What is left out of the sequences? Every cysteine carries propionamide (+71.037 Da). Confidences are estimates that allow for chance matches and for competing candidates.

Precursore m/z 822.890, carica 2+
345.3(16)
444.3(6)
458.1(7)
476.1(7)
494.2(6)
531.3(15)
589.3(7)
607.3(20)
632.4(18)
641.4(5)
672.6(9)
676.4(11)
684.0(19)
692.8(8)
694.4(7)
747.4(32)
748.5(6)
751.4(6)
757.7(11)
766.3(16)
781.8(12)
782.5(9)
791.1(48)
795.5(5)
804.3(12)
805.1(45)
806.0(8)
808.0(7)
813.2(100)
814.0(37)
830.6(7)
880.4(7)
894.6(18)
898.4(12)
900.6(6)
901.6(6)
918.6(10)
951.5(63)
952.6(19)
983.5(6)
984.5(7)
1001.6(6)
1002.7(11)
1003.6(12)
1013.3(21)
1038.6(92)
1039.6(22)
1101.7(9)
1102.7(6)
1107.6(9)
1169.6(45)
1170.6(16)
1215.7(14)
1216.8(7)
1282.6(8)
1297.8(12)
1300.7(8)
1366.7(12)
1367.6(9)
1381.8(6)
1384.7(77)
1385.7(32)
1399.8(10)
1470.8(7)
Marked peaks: {"y3": 345.3, "y4": 444.3, "y5": 531.3, "y6": 632.4, "y7": 747.4, "y8": 894.6, "y9": 951.5, "y10": 1038.6, "y11": 1169.6, "y12": 1297.8, "y13": 1384.7, "y14++": 766.3, "b5": 607.3, "b6": 694.4, "b7": 751.4, "b8": 898.4, "b9": 1013.3, "b12": 1300.7, "b13": 1399.8, "b14": 1470.8, "y13-H2O": 1366.7, "y13-H2O++": 684.0, "b4-H2O": 458.1, "b5-H2O": 589.3, "b6-H2O": 676.4, "b8-H2O": 880.4, "b12-H2O": 1282.6, "b13-H2O": 1381.8, "y7 M+1": 748.5, "y9 M+1": 952.6, "y10 M+1": 1039.6, "y11 M+1": 1170.6, "y13 M+1": 1385.7}
Putative peptide: IM[Oxidation]SQMSGFDTSVVAR, probability 0.99
Mods: oxidation on M2; Elemental formula: C68H113N19O24S2; Calculated mass: 1643.7647 Da; Precursor neutral mass: 1643.765 Da; Order not shown by the fragments: none

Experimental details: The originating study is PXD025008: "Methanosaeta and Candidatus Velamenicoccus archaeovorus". The sample: run type: fraction series; organism: Methanosaeta and Candidatus Velamenicoccus archaeovorus (enrichment culture); material: cells; medium: methanogenic medium with limonene as carbon source; extract: 10 000 S pellet (10kS cells); fraction: gel slice 04. Protein digestion was performed with trypsin. MS/MS on LTQ Orbitrap Velos, fragmentation by CID. Low-resolution MS/MS; allow 0.5 m/z on fragment masses.